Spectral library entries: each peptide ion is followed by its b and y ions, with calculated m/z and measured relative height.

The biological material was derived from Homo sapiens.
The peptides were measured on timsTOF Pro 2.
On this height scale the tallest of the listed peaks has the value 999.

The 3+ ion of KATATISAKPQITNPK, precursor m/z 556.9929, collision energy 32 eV
358.208 102 y3
399.229 999 y7^2
459.256 267 y4
473.272 290 b5
542.311 435 y10^2
572.340 239 y5
586.356 418 b6
598.854 279 y11^2
649.377 203 y12^2
656.385 165 b13^2
673.388 66 b7
700.399 198 y6
713.407 350 b14^2
735.420 364 y14^2
744.425 369 b8
761.933 373 b15^2
770.938 446 y15^2
797.452 236 y7
925.547 220 y8
1083.616 208 y10

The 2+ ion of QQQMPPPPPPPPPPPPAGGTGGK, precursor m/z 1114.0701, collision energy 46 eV
261.156 397 y3
385.183 999 b3
476.246 662 y6
516.224 337 b4
613.276 94 b5
838.442 525 y10
904.435 559 b8

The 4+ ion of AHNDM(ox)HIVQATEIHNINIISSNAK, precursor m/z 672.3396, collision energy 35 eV
332.193 609 y3
361.637 999 b6^2
418.179 797 b7^2
419.225 460 y4
438.173 922 b4
467.714 452 b8^2
480.280 456 y9^2
506.257 797 y5
531.743 397 b9^2
567.261 543 b10^2
585.209 265 b5
605.831 703 y11^2
619.341 460 y6
682.307 334 b12^2
722.267 324 b6
732.425 345 y7
738.849 45 b13^2
777.418 452 y14^2
807.378 334 b14^2
812.936 487 y15^2
835.352 376 b7
846.468 550 y8
876.966 432 y16^2
926.500 380 y17^2
934.420 975 b8
959.552 762 y9
977.963 393 b17^2
983.042 519 y18^2
1062.479 411 b9
1073.595 299 y10
1323.738 251 y12

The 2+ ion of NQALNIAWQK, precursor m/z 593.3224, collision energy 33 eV
243.109 452 b2
275.171 432 y2
314.146 994 b3
427.230 230 b4
461.251 662 y3
532.288 557 y4
541.273 256 b5
645.372 590 y5
725.394 230 b7
759.415 999 y6
872.499 631 y7
911.473 258 b8
943.536 848 y8

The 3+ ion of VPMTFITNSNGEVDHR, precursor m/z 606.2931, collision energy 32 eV
312.178 719 y2
328.169 549 b3
427.205 634 y3
457.210 355 y8^2
526.273 714 y4
564.755 140 y10^2
576.285 664 b5
655.316 360 y5
694.831 999 y12^2
712.337 869 y6
745.355 759 y13^2
790.417 534 b7
810.875 969 y14^2
826.380 684 y7
859.402 909 y15^2
904.460 475 b8
913.412 919 y8
991.492 280 b9
1027.455 869 y9
1128.503 609 y10
1241.587 415 y11
1291.599 395 b12

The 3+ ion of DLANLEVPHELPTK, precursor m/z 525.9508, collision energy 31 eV
229.118 963 b2
300.155 570 b3
345.213 458 y3
362.703 532 y6^2
411.229 686 y7^2
458.297 596 y4
525.285 525 y9^2
527.282 351 b5
587.340 535 y5
638.848 467 y11^2
674.367 774 y12^2
724.399 425 y6
821.452 999 y7
920.520 358 y8
1049.563 326 y9
1162.647 197 y10

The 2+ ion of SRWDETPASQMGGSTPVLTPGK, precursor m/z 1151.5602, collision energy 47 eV
204.134 430 y2
301.187 430 y3
402.235 430 y4
515.319 725 y5
545.247 507 b4
674.289 999 b5
711.440 797 y7
899.520 683 y9
1272.662 347 y13

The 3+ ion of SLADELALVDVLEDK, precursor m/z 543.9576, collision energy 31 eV
272.160 999 b3
504.266 724 y4
516.230 920 b5
622.343 959 y11^2
629.314 771 b6
718.362 755 y6
813.435 850 b8
817.430 936 y7
930.514 440 y8

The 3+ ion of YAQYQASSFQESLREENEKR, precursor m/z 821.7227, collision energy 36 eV
526.230 451 b4
580.805 240 y9^2
654.288 360 b5
826.405 132 y13^2
969.469 999 y16^2
1051.001 679 y17^2
1115.030 543 y18^2

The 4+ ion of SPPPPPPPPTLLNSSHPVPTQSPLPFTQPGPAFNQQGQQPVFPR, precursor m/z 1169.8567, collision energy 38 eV
419.240 650 y3
476.250 856 b5
615.361 409 y5
723.368 655 y12^2
743.420 502 y6
884.450 576 y16^2
906.986 999 b18^2
928.500 768 y8
999.003 537 y18^2
1113.581 822 b22^2
1218.650 556 b24^2
1305.720 276 b13
1616.843 561 b16

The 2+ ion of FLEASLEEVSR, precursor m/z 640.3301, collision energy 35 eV
261.160 608 b2
390.202 942 b3
461.239 808 b4
490.262 433 y4
619.305 582 y5
732.389 664 y6
819.421 999 y7
890.458 474 y8
1019.500 407 y9

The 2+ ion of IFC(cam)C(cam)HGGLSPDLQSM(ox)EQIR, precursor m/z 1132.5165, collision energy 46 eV
718.280 979 b5
779.372 575 y6
945.407 783 b8
1032.439 274 b9
1135.541 999 y9
1319.626 450 y11